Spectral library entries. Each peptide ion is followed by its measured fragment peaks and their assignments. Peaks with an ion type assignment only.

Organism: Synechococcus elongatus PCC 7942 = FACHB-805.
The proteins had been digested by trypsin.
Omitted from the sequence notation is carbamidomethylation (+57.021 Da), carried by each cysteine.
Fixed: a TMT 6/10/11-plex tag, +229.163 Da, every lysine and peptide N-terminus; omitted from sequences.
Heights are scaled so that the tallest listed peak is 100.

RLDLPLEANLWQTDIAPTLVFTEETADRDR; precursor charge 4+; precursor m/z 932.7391
120.081, 29 Imm-F;
159.092, 68 Imm-W;
175.119, 57 y(1);
181.098, 8 internal PT-H2O;
183.149, 10 internal LP-CO;
186.087, 9 internal AN;
199.108, 15 internal PT;
211.144, 9 internal LP;
230.170, 54 cleaved tag;
272.135, 8 y(2)-H2O;
294.181, 10 internal PTL-H2O;
307.695, 26 b(3)(2+);
312.192, 8 internal PTL;
315.145, 9 internal WQ;
340.187, 11 internal PLE;
345.141, 10 internal QTD;
411.260, 10 internal PTLV;
412.764, 16 b(5)(2+);
428.237, 13 y(3)-H2O;
446.247, 15 y(3);
469.306, 11 b(6)(2+);
533.827, 39 b(7)(2+);
569.346, 40 b(8)(2+);
597.357, 9 b(3)-NH3;
614.383, 38 b(3);
626.367, 100 b(9)(2+);
682.909, 25 b(10)(2+);
710.441, 10 b(4)-NH3;
727.467, 14 b(4);
825.410, 31 y(14)(2+);
860.929, 25 y(15)(2+);
917.470, 34 y(16)(2+);
974.986, 9 y(17)(2+);
975.486, 14 y(17)(2+) 13C;
1025.506, 27 y(18)(2+);
1066.647, 17 b(7);
1075.466, 8 y(9)-NH3;
1081.027, 21 y(19)-NH3(2+);
1089.537, 15 y(19)(2+);
1090.040, 23 y(19)(2+) 13C;
1137.684, 9 b(8);
1182.577, 11 y(20)(2+);
1183.079, 23 y(20)(2+) 13C;
1222.539, 12 y(10)-NH3;
1251.727, 27 b(9);
1336.818, 23 a(10);
1364.813, 14 b(10);
1632.793, 11 y(14)-NH3
Confidence: 99%

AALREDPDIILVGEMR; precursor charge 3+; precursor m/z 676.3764
112.087, 4 Imm-R-NH3;
158.092, 6 y(1)-NH3;
175.119, 19 y(1);
213.087, 8 internal DP;
227.176, 3 internal II;
230.170, 19 cleaved tag;
286.140, 3 internal VGE;
289.133, 6 y(2)-NH3;
301.207, 4 b(1);
306.160, 22 y(2);
321.218, 6 b(4)(2+);
326.171, 8 internal PDI;
372.245, 8 b(2);
385.739, 7 b(5)(2+);
439.256, 3 internal PDII;
443.253, 100 b(6)(2+);
475.197, 3 y(4)-NH3;
485.331, 6 b(3);
492.224, 7 y(4);
549.294, 26 b(8)(2+);
552.340, 3 internal PDIIL;
591.292, 5 y(5);
605.836, 8 b(9)(2+);
624.403, 7 b(4)-NH3;
662.378, 11 b(10)(2+);
704.375, 11 y(6);
718.919, 6 b(11)(2+);
753.447, 3 b(5)-NH3;
817.460, 8 y(7);
861.484, 2 b(14)(2+);
868.473, 6 b(6)-NH3;
930.544, 18 y(8);
1080.557, 4 b(8)-NH3;
1097.580, 3 b(8);
1142.625, 41 y(10)
Confidence: 99%